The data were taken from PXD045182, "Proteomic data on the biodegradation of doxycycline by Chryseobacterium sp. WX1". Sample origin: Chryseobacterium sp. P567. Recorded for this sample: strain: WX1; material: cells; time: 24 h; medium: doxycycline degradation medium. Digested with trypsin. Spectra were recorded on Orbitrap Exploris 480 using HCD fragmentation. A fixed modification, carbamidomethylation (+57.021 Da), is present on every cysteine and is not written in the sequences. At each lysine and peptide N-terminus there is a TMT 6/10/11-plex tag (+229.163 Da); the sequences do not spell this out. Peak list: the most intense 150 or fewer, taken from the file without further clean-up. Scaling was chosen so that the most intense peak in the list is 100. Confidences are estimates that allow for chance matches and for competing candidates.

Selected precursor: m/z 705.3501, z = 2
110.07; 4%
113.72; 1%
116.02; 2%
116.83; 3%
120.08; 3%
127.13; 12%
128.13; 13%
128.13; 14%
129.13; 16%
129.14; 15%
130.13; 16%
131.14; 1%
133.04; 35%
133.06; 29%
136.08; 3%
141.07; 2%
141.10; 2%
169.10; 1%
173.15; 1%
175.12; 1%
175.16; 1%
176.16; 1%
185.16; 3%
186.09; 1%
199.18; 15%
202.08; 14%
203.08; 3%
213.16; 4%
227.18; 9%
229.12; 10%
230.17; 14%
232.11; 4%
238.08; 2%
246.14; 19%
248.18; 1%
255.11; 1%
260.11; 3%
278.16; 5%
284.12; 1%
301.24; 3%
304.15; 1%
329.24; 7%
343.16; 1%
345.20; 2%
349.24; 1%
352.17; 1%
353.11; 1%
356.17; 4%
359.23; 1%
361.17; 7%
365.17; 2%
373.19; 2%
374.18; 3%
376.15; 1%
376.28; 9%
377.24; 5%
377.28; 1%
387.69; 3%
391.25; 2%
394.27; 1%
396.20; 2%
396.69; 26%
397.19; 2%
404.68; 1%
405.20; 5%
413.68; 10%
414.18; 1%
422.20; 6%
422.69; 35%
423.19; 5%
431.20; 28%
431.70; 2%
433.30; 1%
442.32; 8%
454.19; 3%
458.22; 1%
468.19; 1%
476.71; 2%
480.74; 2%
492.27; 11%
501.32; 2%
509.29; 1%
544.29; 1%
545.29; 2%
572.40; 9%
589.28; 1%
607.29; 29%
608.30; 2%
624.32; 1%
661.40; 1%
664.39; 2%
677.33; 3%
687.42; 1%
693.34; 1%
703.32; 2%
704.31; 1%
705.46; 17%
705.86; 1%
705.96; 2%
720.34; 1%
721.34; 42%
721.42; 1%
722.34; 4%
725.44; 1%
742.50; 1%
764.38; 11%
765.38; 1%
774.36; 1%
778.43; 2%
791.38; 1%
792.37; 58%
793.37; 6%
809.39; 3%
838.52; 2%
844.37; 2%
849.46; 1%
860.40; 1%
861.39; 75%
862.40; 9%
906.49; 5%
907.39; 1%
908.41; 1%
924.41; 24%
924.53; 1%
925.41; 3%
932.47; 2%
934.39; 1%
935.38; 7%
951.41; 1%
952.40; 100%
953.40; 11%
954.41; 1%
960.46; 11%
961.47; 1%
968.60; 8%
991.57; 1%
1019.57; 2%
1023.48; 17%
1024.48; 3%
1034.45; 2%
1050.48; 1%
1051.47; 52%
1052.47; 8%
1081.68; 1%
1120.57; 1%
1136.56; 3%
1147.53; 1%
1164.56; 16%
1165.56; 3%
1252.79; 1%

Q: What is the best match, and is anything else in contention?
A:
1) FDDNACVLLN (confidence 99%)

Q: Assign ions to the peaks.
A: 952.40 [b6] | 792.37 [b5] | 1051.47 [b7] | 721.34 [b4] | 133.04 [Imm-C(cam)] | 133.06 [y1] | 607.29 [b3] | 924.41 [a6] | 246.14 [y2] | 1023.48 [a7] | 130.13 [tag reporter] | 129.13 [tag reporter] | 1164.56 [b8] | 129.14 [tag reporter] | 199.18 [internal-LL-CO] | 230.17 [tag ion] | 128.13 [tag reporter] | 128.13 [tag reporter] | 127.13 [tag reporter] | 492.27 [b2] | 953.40 [b6 M+1] | 764.38 [a5] | 229.12 [y2-NH3] | 227.18 [internal-LL] | 1052.47 [b7 M+1] | 935.38 [b6-NH3] | 793.37 [b5 M+1] | 377.24 [b1] | 232.11 [internal-CV-CO] | 213.16 [internal-VL] | 722.34 [b4 M+1] | 1165.56 [b8 M+1] | 260.11 [internal-CV] | 1024.48 [a7 M+1] | 185.16 [internal-VL-CO] | 120.08 [Imm-F] | 1136.56 [a8] | 925.41 [a6 M+1] | 608.30 [b3 M+1] | 1034.45 [b7-NH3] | 703.32 [b4-H2O] | 373.19 [internal-CVL] | 1147.53 [b8-NH3] | 774.36 [b5-H2O] | 359.23 [y3] | 765.38 [a5 M+1] | 186.09 [internal-NA] | 934.39 [b6-H2O] | 131.14 [tag reporter] | 349.24 [a1] | 954.41 [b6 M+2] | 589.28 [b3-H2O] | 693.34 [a4]

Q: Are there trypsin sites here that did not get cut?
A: No missed cleavages.

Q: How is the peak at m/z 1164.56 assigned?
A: That's b8 at m/z 1164.56, in other words the first 8 residues (FDDNACVL), charge 1+.

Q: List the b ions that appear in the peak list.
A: b1, b2, b3, b4, b5, b6, b7 and b8.